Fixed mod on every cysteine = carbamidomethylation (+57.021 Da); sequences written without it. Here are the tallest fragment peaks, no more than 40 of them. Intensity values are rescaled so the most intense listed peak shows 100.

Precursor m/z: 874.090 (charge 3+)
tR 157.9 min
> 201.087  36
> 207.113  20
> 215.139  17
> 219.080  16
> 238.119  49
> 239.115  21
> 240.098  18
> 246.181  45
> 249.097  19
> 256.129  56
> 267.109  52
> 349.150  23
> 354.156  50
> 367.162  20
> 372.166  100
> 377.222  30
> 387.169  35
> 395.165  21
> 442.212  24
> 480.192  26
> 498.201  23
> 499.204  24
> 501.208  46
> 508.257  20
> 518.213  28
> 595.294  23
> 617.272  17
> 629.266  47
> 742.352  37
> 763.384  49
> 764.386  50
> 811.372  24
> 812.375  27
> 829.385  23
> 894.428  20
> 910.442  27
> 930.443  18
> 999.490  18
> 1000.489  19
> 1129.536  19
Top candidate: AYHEQLSVAEITN[Ammonia-loss]AAFEPASMMVK
Est. probability: 30%
Could also be: something else [70%]
Neutral mass: 2619.248 Da
Fragment matches: 201.09 -> internal AE, 207.11 -> a2, 215.14 -> internal IT, 219.08 -> internal SM, 238.12 -> internal PAS-18, 239.12 -> internal HE-28, 240.10 -> internal N[Ammonia-loss]AA, 246.18 -> y2, 249.10 -> internal HE-18, 256.13 -> internal PAS, 267.11 -> internal HE, 354.16 -> b3-18, 372.17 -> b3, 377.22 -> y3, 387.17 -> internal N[Ammonia-loss]AAF, 395.17 -> internal HEQ, 501.21 -> b4, 508.26 -> y4, 518.21 -> internal PASMM, 595.29 -> y5, 629.27 -> b5, 742.35 -> b6, 763.38 -> y7, 829.39 -> b7, 910.44 -> b8-18, 999.49 -> b9, 1000.49 -> b9 M+1

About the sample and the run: Material from Chlamydomonas reinhardtii was analysed. Protease for the digest: trypsin. The peptide ions were fragmented by HCD; the mass spectrometer was Q Exactive HF.